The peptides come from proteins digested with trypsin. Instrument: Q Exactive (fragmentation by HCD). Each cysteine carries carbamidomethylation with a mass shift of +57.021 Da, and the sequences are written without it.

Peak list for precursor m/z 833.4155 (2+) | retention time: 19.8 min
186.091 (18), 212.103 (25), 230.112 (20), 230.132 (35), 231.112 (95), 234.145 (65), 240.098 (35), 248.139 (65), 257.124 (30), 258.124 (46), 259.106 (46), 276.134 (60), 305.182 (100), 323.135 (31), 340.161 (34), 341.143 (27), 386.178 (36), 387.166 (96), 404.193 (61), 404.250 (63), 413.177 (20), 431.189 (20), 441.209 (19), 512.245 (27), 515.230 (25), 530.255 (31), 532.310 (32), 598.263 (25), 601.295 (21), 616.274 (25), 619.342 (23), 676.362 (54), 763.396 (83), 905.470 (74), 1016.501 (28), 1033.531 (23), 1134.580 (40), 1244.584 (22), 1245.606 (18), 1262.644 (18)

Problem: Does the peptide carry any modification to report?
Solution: None.

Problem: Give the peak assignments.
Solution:
m/z 234.145: y2+
m/z 305.182: y3+
m/z 404.250: y4+
m/z 532.310: y6+
m/z 619.342: y7+
m/z 676.362: y8+
m/z 763.396: y9+
m/z 905.470: y11+
m/z 1033.531: y12+
m/z 1134.580: y13+
m/z 1262.644: y14+
m/z 276.134: b2+
m/z 404.193: b3+
m/z 1016.501: y12-NH3+
m/z 1245.606: y14-NH3+
m/z 258.124: b2-H2O+
m/z 259.106: b2-NH3+
m/z 386.178: b3-H2O+
m/z 387.166: b3-NH3+
m/z 515.230: b4-NH3+
m/z 616.274: b5-NH3+
m/z 248.139: a2+
m/z 212.103: int. QT-H2O
m/z 230.112: int. QT
m/z 257.124: int. QQ

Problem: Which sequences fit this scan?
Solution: QFQQTQAASGSGAVASK
Est. probability: 0.99
Other contenders: none close

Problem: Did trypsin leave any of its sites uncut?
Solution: Missed sites: 0.

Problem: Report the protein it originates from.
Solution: Dynein heavy chain (LMXM_28_2880, E9B0B0), residues 3164 to 3180.

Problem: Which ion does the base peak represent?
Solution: m/z 305.182 = y3+; the last 3 residues (ASK), charge 1+.

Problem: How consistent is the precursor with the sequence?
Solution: m/z calculated: 833.4132. Resulting error: +2.8 ppm.